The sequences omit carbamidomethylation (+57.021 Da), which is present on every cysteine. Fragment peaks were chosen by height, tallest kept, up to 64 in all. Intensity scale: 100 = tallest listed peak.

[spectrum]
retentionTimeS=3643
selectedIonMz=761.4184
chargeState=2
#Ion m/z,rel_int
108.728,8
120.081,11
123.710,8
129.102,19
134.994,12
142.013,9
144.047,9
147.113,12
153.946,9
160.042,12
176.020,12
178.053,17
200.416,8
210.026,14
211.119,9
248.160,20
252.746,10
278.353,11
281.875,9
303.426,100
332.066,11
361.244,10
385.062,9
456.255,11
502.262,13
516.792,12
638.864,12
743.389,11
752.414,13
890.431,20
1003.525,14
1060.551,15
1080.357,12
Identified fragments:
- y1+, 147.113
- y2+, 248.160
- y3+, 361.244
- b4+, 456.255
- b8+, 890.431
- b9+, 1003.525
- b9++, 502.262
- b10+, 1060.551
- y1-H2O+, 129.102
- b2-NH3+, 211.119
- precursor-H2O++, 752.414
- imm. F, 120.081
First choice: ARIDTDAFLGTLTK
Confidence: confident
Chemical formula: C67H112N18O22
Calculated mass: 1520.8199 Da
Bond coverage: 7 of 13
Protein's organism: Drosophila virilis
Measured neutral mass: 1520.822 Da
Order not shown by the fragments: A1-D4, T5-F8

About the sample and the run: Taxonomy: Drosophila virilis. Sample conditions: treatment: FLAG pull-down of MSL2vir-FLAG; extract: anti-FLAG affinity purification, on-bead tryptic digest. Peptides were produced with trypsin as the protease. Spectra were recorded on Q Exactive HF using HCD fragmentation.